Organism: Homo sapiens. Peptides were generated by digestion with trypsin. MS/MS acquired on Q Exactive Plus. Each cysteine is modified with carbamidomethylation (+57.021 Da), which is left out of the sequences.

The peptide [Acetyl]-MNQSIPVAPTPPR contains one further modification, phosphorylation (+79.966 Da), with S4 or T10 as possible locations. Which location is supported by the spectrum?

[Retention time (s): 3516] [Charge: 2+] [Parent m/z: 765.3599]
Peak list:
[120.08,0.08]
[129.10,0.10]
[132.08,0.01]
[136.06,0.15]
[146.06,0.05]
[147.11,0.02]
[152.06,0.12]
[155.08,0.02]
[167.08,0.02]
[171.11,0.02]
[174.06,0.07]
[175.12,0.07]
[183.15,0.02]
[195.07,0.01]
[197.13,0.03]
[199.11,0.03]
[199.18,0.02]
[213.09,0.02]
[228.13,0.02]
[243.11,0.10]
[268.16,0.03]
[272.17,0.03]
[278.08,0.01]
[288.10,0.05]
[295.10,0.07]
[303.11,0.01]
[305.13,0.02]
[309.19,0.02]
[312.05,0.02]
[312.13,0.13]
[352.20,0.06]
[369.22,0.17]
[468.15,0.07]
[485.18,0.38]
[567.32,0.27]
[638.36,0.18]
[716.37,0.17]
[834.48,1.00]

With the modification on S4 there is a fit to y5 at 567.32, y6 at 638.36 and y8 at 834.48; with it on T10 there is not. The modification is located at S4, i.e. [Acetyl]-MNQS[Phospho]IPVAPTPPR.

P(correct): 0.99
Assignments: a1 146.06, int VA 171.11, b1 174.06, y1 175.12, int PV 197.13, int PT 199.11, int NQ 243.11, int PVA 268.16, y2 272.17, b2 288.10, y3-NH3 352.20, y3 369.22, b4-H3PO4 485.18, y5 567.32, y6 638.36, parent-H3PO4 2+ 716.37, y8 834.48